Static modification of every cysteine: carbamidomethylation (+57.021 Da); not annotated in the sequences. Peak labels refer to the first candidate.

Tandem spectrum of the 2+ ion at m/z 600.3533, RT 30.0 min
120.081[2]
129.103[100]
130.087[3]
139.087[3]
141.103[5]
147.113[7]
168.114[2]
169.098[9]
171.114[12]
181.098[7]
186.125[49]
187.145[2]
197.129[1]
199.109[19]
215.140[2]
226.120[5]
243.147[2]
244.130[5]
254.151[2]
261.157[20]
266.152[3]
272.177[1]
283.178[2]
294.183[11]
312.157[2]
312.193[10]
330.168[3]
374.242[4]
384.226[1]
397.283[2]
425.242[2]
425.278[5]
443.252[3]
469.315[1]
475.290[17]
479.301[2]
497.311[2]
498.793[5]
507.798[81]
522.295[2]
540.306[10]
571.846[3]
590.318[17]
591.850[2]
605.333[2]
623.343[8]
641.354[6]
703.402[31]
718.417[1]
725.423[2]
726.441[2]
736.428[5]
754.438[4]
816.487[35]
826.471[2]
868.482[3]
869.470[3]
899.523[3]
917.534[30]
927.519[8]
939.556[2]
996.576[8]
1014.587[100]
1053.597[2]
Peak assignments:
y1-H2O 129.103
y1-NH3 130.087
y1 147.113
b2-H2O 168.114
b2-NH3 169.098
internal PT-CO 171.114
internal PT-H2O 181.098
b2 186.125
internal TI-CO 187.145
internal TI-H2O 197.129
internal PT 199.109
internal TI 215.140
y2-H2O 243.147
y2-NH3 244.130
y2 261.157
b3-NH3 266.152
b3 283.178
internal PTI-H2O 294.183
internal LDT-H2O 312.157
internal PTI 312.193
internal LDT 330.168
y3 374.242
b4 384.226
internal PTIL 425.278
internal TILD 443.252
a5 469.315
y4 475.290
b5-H2O 479.301
b5 497.311
y9-H2O 2+ 498.793
y9 2+ 507.798
internal PTILD 540.306
y10 2+ 571.846
y5 590.318
internal PTILDT 641.354
y6 703.402
b7 725.423
y7 816.487
b8 826.471
y8-H2O 899.523
y8 917.534
b9 939.556
y9-H2O 996.576
y9 1014.587
b10 1053.597
Likeliest peptide: GKPTILDTINK (0.99)
PTMs: none
Elemental formula: C53H94N14O17
Theoretical neutral mass: 1198.6921 Da
Share of listed intensity explained: 91%
Backbone bonds with an ion: 10 of 10
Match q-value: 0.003
From protein: Histone-lysine N-methyltransferase SETD5 (SETD5, Q9C0A6)
Organism: Homo sapiens
Observed mass: 1198.692 Da
Specificity: one end was not made by the enzyme
Residues whose order the peaks leave open: none

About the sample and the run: Sample organism: Homo sapiens. Digestion of the proteins employed trypsin. Setup: Orbitrap Fusion Lumos, HCD.